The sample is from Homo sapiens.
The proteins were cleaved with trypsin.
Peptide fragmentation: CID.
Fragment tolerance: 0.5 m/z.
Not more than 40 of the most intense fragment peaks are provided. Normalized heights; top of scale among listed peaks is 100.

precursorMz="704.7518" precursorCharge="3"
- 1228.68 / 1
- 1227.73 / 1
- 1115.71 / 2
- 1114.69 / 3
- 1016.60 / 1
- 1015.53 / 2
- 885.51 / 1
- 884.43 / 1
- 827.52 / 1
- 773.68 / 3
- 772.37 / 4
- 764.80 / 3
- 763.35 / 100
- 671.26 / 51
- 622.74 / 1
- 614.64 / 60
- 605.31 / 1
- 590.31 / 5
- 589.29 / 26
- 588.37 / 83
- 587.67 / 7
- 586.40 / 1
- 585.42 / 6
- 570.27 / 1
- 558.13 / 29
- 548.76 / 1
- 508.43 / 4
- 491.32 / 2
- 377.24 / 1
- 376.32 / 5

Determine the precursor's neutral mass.
2111.234 Da, where the mass equals 3 times (m/z − 1.00728).

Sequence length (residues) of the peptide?
A total of 15 residues.

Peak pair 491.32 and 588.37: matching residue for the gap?
Spacing 97.05 -> proline (P), residue mass 97.05.

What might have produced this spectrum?
(+229.16)-LLEPSDMVLLAIPDK(+229.16) (confidence 0.99)

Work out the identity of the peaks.
y1: 376.32
y1 13C: 377.24
y2: 491.32
b7²⁺: 508.43
b8²⁺: 558.13
b3: 585.42
b3 13C: 586.40
y3: 588.37
y3 13C: 589.29
b9²⁺ or y9²⁺: 614.64
b10²⁺: 671.26
b12²⁺: 763.35
y12²⁺: 764.80
y5: 772.37
b7: 1015.53
b7 13C: 1016.60
b8: 1114.69
b8 13C: 1115.71
b9: 1227.73

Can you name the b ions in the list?
b3, b7, b8, b9, b10 and b12.

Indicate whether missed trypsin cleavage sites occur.
Count: 0.

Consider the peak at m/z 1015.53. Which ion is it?
At m/z 1015.53: b7, corresponding to the first 7 residues (LLEPSDM), charge 1+.

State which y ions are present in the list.
y1, y2, y3, y5 and y12.